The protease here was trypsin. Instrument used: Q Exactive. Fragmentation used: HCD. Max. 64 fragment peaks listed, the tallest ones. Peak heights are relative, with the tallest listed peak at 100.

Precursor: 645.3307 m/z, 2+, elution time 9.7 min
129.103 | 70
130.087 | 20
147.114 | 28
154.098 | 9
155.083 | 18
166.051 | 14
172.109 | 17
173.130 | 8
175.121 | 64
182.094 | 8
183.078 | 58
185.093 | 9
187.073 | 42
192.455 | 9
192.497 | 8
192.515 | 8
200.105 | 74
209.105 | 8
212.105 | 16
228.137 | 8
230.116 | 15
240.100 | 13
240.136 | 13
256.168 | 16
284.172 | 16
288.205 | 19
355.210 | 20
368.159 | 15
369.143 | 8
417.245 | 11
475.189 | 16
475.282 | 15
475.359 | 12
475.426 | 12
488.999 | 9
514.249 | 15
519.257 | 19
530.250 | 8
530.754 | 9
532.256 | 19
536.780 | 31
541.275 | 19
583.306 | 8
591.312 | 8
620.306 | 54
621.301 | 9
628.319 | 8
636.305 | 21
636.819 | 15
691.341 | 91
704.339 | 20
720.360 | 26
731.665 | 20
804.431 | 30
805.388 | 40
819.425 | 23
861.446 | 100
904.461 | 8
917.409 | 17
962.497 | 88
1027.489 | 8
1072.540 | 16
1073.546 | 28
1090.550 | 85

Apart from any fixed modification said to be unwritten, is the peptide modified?
No reportable modification.

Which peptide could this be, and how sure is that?
AQQTGLATNTER, probability 0.99

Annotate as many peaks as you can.
175.121: y1+, 519.257: y4+, 620.306: y5+, 691.341: y6+, 804.431: y7+, 861.446: y8+, 962.497: y9+, 1090.550: y10+, 200.105: b2+, 1072.540: y10-H2O+, 536.780: y10-H2O++, 182.094: b2-H2O+, 183.078: b2-NH3+, 172.109: a2+, 636.819: parent-NH3++, 212.105: internal-QT-H2O, 230.116: internal-QT

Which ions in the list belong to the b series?
b2.

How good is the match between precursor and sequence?
The calculated m/z is 645.3258, so the error is +7.5 ppm.